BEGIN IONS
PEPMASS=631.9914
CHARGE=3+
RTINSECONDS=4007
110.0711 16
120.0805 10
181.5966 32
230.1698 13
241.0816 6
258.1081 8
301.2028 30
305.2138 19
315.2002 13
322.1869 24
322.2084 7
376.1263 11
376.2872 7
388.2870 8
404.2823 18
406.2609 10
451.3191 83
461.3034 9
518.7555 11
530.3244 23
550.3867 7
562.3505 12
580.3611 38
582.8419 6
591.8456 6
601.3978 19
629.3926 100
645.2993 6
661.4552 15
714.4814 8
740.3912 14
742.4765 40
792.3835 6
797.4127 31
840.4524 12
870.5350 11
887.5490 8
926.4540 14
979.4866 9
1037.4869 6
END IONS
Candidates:
  (+304.21)-VGS(+79.97)VLQEGC(+57.02)EK(+304.21) | 99%
Modifications: a TMTpro tag on the N-terminus, phosphorylation on S3, carbamidomethylation on C9 and a TMTpro tag on K11 | Elemental formula: C65[13C]14H135N16[15N]4O28PS | Precursor mass error: -2.1 ppm | Backbone bonds with an ion: 8 of 10 | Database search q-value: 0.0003 | Taxon: Mus musculus | Precursor neutral mass: 1892.952 Da
Peak annotations: 629.3926 -> b4-H3PO4 | 451.3191 -> y1 | 742.4765 -> b5-H3PO4 | 580.3611 -> y2 | 797.4127 -> y4 | 530.3244 -> b3-H3PO4 | 305.2138 -> intact tag | 404.2823 -> b1 | 740.3912 -> y3 | 926.4540 -> y5 | 562.3505 -> y2-H2O | 840.4524 -> b5 | 518.7555 -> y6-H2O++ | 870.5350 -> b6-H3PO4 | 461.3034 -> b2 | 258.1081 -> int. QE | 376.2872 -> a1 | 1037.4869 -> y6-NH3

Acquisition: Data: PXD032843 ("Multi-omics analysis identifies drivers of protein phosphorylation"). Material from Mus musculus was analysed. Experimental condition: strain: Collaborative Cross strains (mixed in multiplex); material: heart; treatment: fasted 6 hours; extract: Fe-NTA phosphopeptide enrichment; multiplexed samples: male and female mice of 58 Collaborative Cross strains plus pooled reference. The digest was prepared with trypsin. Precursor fragmentation: HCD.